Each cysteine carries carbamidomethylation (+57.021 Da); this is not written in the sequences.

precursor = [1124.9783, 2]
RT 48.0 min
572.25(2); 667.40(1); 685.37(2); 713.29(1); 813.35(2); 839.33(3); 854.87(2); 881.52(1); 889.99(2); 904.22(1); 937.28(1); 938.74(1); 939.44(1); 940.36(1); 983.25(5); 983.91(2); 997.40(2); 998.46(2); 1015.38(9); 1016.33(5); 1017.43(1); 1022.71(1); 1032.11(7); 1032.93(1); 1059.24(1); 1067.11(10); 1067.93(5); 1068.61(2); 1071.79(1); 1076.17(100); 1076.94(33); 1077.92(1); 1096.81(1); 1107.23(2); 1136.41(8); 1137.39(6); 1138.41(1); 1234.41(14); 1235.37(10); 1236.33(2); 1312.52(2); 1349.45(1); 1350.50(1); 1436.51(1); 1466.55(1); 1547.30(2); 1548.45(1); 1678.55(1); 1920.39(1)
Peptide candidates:
#1 ADSVAGAIQSDPAEGS[Phospho]QESHGR, medium, 80%
#2 ADSVAGAIQSDPAEGSQES[Phospho]HGR, very low, 20%
The fragments leave the site open.
Source protein: Receptor-type tyrosine-protein phosphatase N2 (Ptprn2, P80560); Protein positions: 324-345; Organism: Mus musculus; Observed mass: 2247.942 Da
Peak labels under the best match: 572.25 = b7+; 685.37 = b8+; 713.29 = y6+; 813.35 = b9+; 839.33 = y8-H3PO4+; 854.87 = y17-H3PO4++; 889.99 = y18-H3PO4++; 937.28 = y8+; 997.40 = b11-H2O+; 1015.38 = b11+; 1016.33 = b11+ M+1; 1032.11 = y20++; 1076.17 = prec-H3PO4++; 1136.41 = y11-H3PO4+; 1137.39 = y10+; 1138.41 = y10+ M+1; 1234.41 = y11+; 1235.37 = y11+ M+1; 1312.52 = b14+; 1466.55 = y14-H3PO4+

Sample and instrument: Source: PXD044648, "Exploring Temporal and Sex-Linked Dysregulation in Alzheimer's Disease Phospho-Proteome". The sample material stems from Mus musculus. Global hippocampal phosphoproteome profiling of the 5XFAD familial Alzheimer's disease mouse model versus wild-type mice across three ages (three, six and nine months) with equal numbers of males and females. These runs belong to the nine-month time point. Conditions of this sample: material: hippocampus; time: 9 months of age; extract: TiO2-enriched phosphopeptides. The digesting enzyme was trypsin. Note that the data were acquired on LTQ Orbitrap Elite with CID fragmentation. Fragments were measured at unit resolution, so match them within 0.5 m/z.